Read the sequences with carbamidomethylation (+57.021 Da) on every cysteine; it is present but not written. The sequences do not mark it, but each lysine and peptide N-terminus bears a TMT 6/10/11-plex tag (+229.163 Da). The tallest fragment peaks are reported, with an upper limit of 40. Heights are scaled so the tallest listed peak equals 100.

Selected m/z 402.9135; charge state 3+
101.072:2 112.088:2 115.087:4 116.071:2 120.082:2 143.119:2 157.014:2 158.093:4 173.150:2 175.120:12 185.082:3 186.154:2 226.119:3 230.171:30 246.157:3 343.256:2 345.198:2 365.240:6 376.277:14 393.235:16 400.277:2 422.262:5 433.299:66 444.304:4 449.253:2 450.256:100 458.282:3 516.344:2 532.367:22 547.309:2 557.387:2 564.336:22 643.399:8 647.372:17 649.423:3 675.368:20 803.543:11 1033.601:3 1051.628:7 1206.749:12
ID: YGPQVGK (very strong)
Mods: only the fixed ones
Formula: C50[13C]8H93N11[15N]2O14
Monoisotopic mass: 1205.7174 Da
Bonds covered: 6 of 6
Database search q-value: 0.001
Source protein: DUF2059 domain-containing protein (H16_A0790, Q0KDI4)
Location: 166-172
Species: Cupriavidus necator
Neutral mass: 1205.719 Da
Peak identities: y1 +K = 376.277 | y2 +G = 433.299 | y3 +V = 532.367 | b1 +Y = 393.235 | b2 +G = 450.256 | b3 +P = 547.309 | b4 +Q = 675.368 | y4-NH3 = 643.399 | a1 = 365.240 | a2 = 422.262 | a4 = 647.372 | internal-PQ = 226.119 | Imm-Q = 101.072 | tag ion = 230.171

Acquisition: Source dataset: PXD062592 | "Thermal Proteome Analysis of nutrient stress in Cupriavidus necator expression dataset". The sample analysed here came from Cupriavidus necator H16. The sample: strain: H16; material: cells. Cleaved with trypsin. Data acquired on Q Exactive. Processing: isotope clusters collapsed and converted to charge 1; other peaks left as measured.